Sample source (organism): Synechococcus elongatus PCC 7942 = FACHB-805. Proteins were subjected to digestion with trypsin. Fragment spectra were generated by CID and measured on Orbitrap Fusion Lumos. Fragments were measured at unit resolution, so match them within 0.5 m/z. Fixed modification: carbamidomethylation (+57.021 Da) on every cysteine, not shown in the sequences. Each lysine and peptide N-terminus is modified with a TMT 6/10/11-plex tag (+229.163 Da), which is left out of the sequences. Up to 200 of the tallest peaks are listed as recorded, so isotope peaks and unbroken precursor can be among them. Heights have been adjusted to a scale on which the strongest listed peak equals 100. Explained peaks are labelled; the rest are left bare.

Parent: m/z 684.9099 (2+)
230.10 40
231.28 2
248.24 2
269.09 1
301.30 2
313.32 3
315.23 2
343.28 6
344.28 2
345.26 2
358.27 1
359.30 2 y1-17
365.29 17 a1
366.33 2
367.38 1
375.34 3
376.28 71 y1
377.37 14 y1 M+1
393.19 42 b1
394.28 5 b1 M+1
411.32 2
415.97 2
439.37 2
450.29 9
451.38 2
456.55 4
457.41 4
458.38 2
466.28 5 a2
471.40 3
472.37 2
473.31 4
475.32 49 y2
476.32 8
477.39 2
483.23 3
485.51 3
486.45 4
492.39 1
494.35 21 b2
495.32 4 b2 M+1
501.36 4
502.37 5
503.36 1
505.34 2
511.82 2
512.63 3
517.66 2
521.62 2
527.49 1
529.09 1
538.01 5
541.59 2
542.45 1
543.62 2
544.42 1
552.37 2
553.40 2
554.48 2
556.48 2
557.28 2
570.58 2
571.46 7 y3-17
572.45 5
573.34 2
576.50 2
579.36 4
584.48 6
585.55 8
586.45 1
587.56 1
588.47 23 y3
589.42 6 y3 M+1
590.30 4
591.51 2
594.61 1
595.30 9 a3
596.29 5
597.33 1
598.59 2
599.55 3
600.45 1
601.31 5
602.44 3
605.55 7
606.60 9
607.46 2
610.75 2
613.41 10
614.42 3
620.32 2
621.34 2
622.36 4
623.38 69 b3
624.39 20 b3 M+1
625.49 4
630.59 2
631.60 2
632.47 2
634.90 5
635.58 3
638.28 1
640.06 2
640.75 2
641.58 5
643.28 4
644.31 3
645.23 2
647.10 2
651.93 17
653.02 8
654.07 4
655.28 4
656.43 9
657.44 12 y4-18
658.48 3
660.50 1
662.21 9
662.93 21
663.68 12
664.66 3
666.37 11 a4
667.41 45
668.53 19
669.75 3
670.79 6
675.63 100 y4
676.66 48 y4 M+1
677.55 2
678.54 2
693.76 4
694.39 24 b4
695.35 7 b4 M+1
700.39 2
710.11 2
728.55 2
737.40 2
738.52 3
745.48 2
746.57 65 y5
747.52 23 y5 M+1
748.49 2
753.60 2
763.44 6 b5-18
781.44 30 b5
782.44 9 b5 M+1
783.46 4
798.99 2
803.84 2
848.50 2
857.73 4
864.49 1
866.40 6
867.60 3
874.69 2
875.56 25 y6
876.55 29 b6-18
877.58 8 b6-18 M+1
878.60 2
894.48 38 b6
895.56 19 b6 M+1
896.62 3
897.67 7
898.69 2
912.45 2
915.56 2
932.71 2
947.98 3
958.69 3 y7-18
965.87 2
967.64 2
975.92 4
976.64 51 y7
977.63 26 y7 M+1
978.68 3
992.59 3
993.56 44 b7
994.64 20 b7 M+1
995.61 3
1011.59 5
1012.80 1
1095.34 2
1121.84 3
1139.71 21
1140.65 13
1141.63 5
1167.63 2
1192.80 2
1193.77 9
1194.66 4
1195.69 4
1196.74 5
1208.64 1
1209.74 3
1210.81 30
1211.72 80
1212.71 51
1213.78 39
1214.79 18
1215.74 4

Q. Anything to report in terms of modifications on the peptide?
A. Negative.

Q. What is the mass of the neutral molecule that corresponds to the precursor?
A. The value is 1367.805 Da, the product of (m/z − 1.00728) and 2.

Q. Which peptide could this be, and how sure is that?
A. YTEASLVK (almost certain)

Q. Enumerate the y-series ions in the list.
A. y1, y2, y3, y4, y5, y6 and y7.

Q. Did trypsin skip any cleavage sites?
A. None were missed.

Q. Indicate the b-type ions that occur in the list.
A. b1, b2, b3, b4, b5, b6 and b7.

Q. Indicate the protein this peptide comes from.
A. DNA topoisomerase 1 (topA, P34185), residues 485 to 492.